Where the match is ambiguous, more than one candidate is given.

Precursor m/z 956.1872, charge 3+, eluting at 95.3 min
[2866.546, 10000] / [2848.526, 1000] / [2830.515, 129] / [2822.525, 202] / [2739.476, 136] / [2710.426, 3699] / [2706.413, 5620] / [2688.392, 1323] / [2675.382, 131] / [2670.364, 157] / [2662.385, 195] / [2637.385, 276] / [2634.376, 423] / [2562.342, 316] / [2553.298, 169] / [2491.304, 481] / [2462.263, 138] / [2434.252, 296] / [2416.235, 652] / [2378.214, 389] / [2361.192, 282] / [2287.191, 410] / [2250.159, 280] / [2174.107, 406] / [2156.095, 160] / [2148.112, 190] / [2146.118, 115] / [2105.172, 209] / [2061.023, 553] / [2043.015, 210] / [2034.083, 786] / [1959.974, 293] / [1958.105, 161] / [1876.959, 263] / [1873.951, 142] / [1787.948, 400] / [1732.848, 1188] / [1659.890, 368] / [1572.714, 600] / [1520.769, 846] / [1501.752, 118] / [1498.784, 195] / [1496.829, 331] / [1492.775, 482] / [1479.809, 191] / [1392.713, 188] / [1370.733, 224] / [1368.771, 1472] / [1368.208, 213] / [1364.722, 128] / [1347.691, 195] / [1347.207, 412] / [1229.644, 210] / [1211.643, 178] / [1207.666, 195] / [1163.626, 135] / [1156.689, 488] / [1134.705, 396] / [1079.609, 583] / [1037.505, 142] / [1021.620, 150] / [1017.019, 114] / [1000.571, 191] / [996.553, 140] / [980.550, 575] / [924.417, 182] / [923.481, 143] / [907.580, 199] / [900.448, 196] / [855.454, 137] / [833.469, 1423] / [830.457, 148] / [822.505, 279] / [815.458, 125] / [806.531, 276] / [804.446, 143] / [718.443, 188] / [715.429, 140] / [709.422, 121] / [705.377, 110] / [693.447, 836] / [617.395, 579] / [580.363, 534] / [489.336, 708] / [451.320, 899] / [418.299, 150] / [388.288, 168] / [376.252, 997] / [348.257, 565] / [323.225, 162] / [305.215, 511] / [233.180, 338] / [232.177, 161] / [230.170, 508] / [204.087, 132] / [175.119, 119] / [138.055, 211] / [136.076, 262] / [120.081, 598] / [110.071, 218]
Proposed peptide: (tmtpro)-AIQTDFVQYQPDLNTILEK(tmtpro), carrying a sodium ion in place of a proton (+21.982 Da) at an undetermined site, probability 90%
Protein: Syntaphilin (Snph, B5DF41)
Fragment matches:
imm F: 120.081
imm Y: 136.076
cleaved tag: 305.215
a1: 348.257
b1: 376.252
y1: 451.320
b2: 489.336
y2: 580.363
b3: 617.395
y3: 693.447
b4: 718.443
y4: 806.531
b5-H2O: 815.458
b5: 833.469
y5: 907.580
y6: 1021.620
b7: 1079.609
y7: 1134.705
b8: 1207.666
y9: 1368.771
b9: 1370.733
y10-NH3: 1479.809
y10: 1496.829
b10: 1498.784
y11: 1659.890
b12: 1732.848
y12: 1787.948
b14: 1959.974
y14: 2034.083
b15-H2O: 2043.015
b15: 2061.023
a16: 2146.118
b16-H2O: 2156.095
b16: 2174.107
y16: 2250.159
b17: 2287.191
y17-NH3: 2361.192
y17: 2378.214
b18: 2416.235
y18: 2491.304
parent: 2866.546

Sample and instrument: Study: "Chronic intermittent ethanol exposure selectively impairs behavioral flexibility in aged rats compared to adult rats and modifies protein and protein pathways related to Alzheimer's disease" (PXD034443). The sample under study is from Rattus norvegicus. Sample details: material: hippocampus; time: aged (70 weeks old at start); tmt mix: ethanol gavage and water gavage rats; fraction: 4. Cleavage enzyme: trypsin. The measurements were made on Q Exactive HF.